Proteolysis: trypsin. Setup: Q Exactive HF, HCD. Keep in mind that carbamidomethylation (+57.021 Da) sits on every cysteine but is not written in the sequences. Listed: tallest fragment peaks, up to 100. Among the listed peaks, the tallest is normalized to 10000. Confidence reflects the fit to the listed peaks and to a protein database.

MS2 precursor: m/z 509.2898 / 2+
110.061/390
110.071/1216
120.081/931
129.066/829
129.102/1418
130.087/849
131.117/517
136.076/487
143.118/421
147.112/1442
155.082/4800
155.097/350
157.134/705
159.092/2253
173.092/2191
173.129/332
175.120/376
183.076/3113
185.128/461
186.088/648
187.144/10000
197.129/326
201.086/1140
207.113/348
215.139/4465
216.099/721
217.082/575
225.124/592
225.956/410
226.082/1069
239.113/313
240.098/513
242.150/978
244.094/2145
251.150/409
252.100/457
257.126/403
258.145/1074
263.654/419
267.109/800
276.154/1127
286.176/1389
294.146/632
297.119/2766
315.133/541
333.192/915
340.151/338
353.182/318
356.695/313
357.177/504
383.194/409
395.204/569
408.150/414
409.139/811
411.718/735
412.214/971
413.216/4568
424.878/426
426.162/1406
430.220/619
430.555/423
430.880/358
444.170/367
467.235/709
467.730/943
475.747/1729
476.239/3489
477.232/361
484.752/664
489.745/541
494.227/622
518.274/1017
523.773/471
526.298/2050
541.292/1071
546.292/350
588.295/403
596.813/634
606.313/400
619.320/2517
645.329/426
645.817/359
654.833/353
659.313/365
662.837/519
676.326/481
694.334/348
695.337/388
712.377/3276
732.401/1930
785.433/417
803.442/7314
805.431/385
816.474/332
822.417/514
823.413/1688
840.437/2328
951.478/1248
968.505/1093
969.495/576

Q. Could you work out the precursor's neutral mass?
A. Subtract 1.00728 from the m/z and multiply the result by 2: 1016.565 Da.

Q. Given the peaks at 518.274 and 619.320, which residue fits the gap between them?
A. A residue mass of 101.048, that of threonine (T), matches the observed gap of 101.046.

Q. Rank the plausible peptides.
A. TLALTGQWK (0.99)

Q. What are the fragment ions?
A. 147.112 y1, 333.192 y2, 518.274 y4, 619.320 y5, 732.401 y6, 803.442 y7, 215.139 b2, 286.176 b3, 129.102 y1-18, 130.087 y1-17, 785.433 y7-18, 197.129 b2-18, 187.144 a2, 159.092 immonium W
Further peaks fit a co-eluting peptide: EANELQQWIHEK [z=3] - 201.086 b2, 276.154 y2, 413.216 y3, 444.170 b4, 526.298 y4, 712.377 y5, 840.437 y6